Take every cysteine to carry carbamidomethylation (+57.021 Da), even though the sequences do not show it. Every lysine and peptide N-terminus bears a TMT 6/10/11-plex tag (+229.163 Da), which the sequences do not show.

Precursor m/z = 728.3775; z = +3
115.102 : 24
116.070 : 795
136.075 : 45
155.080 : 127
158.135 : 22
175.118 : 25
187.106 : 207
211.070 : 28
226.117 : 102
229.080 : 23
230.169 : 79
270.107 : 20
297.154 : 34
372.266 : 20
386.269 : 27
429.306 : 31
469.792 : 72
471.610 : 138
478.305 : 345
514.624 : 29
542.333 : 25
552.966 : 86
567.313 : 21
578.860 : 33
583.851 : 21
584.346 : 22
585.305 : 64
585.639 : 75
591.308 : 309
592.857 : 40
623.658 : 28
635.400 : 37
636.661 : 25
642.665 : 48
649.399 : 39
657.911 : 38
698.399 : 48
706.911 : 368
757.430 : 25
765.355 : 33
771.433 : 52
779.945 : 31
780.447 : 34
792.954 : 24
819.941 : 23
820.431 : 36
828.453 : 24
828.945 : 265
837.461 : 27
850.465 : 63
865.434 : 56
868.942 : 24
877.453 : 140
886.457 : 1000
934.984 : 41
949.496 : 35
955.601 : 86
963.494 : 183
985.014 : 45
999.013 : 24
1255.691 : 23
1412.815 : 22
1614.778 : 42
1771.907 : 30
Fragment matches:
| m/z | ion |
|---|---|
| 116.070 | y1 |
| 155.080 | PG internal |
| 187.106 | y2 |
| 226.117 | PGA internal |
| 230.169 | whole tag |
| 270.107 | DPG internal |
| 297.154 | y4-18 |
| 372.266 | b2^2+ |
| 386.269 | b1 |
| 469.792 | b4-17^2+ |
| 478.305 | b4^2+ |
| 542.333 | b5^2+ |
| 583.851 | b6-18^2+ |
| 584.346 | b6-17^2+ |
| 592.857 | b6^2+ |
| 649.399 | b7^2+ |
| 698.399 | b8-17^2+ |
| 706.911 | b8^2+ |
| 771.433 | b9^2+ |
| 819.941 | b10-18^2+ |
| 820.431 | b10-17^2+ |
| 828.945 | b10^2+ |
| 877.453 | b11-18^2+ |
| 886.457 | b11^2+ |
| 934.984 | b12^2+ |
| 955.601 | b4 |
| 963.494 | b13^2+ |
| 999.013 | b14^2+ |
| 1412.815 | b8 |
| 1771.907 | b11 |
Best candidate: RKPDQTLDEDDPGAAP
ID confidence: 99%
Mods: only the fixed ones
Molecular formula: C87[13C]8H153N23[15N]2O33
Mass error: -7.6 ppm
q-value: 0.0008
Observed mass: 2182.111 Da
Cleavage: one end was not made by the enzyme

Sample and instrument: The proteins were cleaved with trypsin. For these spectra the fragmentation method was HCD.